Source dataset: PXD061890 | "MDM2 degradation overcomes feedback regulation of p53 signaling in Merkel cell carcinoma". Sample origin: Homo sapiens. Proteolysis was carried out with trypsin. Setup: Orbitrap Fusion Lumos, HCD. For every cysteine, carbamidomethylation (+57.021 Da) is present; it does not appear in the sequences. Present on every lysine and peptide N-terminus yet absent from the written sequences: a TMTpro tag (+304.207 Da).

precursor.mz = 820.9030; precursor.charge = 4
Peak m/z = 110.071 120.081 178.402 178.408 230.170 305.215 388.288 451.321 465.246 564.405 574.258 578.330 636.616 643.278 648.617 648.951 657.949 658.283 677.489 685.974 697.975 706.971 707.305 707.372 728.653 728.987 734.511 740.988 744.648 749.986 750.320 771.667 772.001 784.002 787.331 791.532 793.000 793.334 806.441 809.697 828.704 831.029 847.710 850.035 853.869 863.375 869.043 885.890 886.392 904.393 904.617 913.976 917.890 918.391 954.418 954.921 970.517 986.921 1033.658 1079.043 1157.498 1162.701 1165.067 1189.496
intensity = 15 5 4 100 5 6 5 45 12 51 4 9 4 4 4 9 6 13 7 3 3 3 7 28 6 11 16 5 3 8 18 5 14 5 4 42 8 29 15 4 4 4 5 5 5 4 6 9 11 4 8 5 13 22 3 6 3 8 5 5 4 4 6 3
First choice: CIEVM(ox)GDGCLNNEHFEELGGILK + a sodium ion in place of a proton (+21.982 Da) (site open)
Match confidence: highly likely
Matched peaks:
  110.071 imm(H)
  120.081 imm(F)
  305.215 tag ion
  451.321 y1
  465.246 b1
  564.405 y2
  578.330 b2
  677.489 y3
  707.372 b3
  734.511 y4
  791.532 y5
  806.441 b4
  904.617 y6
  1033.658 y7
  1162.701 y8